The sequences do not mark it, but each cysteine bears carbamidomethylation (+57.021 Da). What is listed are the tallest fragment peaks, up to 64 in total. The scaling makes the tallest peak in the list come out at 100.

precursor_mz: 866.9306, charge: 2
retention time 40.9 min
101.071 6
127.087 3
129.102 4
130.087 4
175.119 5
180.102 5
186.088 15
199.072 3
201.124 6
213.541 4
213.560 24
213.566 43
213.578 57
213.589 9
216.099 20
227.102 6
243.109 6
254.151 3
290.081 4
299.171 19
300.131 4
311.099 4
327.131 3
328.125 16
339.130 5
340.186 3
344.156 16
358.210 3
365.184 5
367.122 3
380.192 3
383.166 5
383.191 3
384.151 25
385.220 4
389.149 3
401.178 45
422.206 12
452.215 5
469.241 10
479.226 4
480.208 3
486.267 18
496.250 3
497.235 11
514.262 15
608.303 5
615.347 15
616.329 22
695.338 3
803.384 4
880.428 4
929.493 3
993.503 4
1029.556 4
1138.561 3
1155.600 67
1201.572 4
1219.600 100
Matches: {"TNQGIPELNASSVGM(ox)AK": 0.99}
Modified residues: oxidation on M15
Molecular formula: C71H121N21O27S
Calculated mass: 1731.8461 Da
Precursor mass error: +0.3 ppm
Matched intensity: 62%
Bonds covered: 10 of 16
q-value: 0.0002
Taxon: Homo sapiens
Fragment ions:
101.071,immonium Q
129.102,y1-H2O
130.087,y1-NH3
186.088,int(QG)
199.072,b2-NH3
201.124,y2-NH3
216.099,b2
227.102,int(PE)
243.109,int(NQ)
299.171,int(QGI)
300.131,int(NQG)
327.131,b3-NH3
340.186,int(IPE)
344.156,b3
358.210,y4-CH4SO
365.184,y3
383.166,b4-H2O
384.151,b4-NH3
401.178,b4
422.206,y4
486.267,a5
496.250,b5-H2O
497.235,b5-NH3
514.262,b5
608.303,y6
695.338,y7
880.428,y9
993.503,y10
1155.600,y12-CH4SO
1219.600,y12

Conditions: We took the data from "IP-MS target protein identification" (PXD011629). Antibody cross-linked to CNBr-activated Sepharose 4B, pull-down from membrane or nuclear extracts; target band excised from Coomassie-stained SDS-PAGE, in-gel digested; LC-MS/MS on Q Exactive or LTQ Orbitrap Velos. Protease: trypsin. Fragmented using HCD.